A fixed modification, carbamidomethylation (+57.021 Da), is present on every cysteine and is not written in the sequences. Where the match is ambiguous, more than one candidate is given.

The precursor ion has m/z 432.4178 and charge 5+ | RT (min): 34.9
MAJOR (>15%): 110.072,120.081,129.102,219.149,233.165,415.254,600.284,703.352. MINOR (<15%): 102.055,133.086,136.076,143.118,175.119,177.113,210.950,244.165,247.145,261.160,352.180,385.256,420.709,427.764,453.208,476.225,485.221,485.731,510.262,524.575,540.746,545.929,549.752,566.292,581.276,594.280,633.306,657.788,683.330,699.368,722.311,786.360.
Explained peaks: [(102.055, "imm(E)"), (110.072, "imm(H)"), (120.081, "imm(F)"), (136.076, "imm(Y)"), (219.149, "FV-CO internal"), (233.165, "a2+"), (247.145, "FV internal"), (261.160, "b2+"), (352.180, "y5++"), (420.709, "y6++"), (453.208, "y3+"), (476.225, "y7-H2O++"), (524.575, "y12+++"), (540.746, "y8-H2O++"), (549.752, "y8++"), (566.292, "y4+"), (581.276, "y14+++"), (633.306, "y16+++"), (657.788, "y10++"), (703.352, "y5+"), (722.311, "y11++"), (786.360, "y12++")]
Peptide call: IFVGGIKEDTEEHHLRDY [50%]; alternatively LFVGGIKEDTEEHHLRDY [50%]
The sequence fits with Ile and with Leu.
Neutral mass: 2157.053 Da

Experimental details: The sample derives from Homo sapiens. Recorded for this sample: strain: HEK293T; medium: DMEM with 10% fetal calf serum and 2 mM glutamine; method: Q Exactive, HCD, label-free. Fragmentation technique: HCD.